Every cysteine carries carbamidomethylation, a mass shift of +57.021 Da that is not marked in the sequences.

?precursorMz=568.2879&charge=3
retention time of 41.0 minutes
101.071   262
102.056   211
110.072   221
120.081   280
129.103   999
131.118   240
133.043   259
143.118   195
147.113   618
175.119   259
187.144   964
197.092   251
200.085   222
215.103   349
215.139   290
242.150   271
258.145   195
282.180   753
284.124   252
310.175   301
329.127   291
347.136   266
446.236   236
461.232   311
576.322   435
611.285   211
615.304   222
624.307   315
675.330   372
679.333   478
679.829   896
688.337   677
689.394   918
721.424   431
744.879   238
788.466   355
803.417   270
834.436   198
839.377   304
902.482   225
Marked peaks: 101.071 immonium Q, 102.056 immonium E, 129.103 y1-H2O, 147.113 y1, 197.092 b2-H2O, 215.103 b2, 258.145 y2-NH3, 310.175 b3-H2O, 461.232 y4, 615.304 y11-H2O(2+), 624.307 y11(2+), 675.330 y6, 679.333 y12-H2O(2+), 679.829 y12-NH3(2+), 688.337 y12(2+), 744.879 y13(2+), 803.417 y7, 902.482 y8
Candidate peptides:
  (ac)-ATLQESEVKVDGEQK (99%)
Chemical formula: C71H119N19O29
Mass error: -0.1 ppm
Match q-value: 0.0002
Protein: Lysine--tRNA ligase (Kars1, Q99MN1)
Residues: 2-16
Organism: Mus musculus
Observed mass: 1701.842 Da
Residues the ladder does not order: A1-T2, E5-E7, V10-D11, G12-Q14

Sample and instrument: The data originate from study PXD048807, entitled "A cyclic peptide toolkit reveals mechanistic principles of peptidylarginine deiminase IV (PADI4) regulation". Origin (species): Mus musculus. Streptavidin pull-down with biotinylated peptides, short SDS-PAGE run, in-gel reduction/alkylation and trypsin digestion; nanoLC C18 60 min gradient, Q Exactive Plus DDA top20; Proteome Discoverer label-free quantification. Recorded for this sample: strain: E14 mouse embryonic stem cells; material: cell lysate; genotype: stable expression of human PADI4; extract: cyclic peptide pull-down. Peptides were produced with trypsin as the protease. Fragment ions were generated by HCD.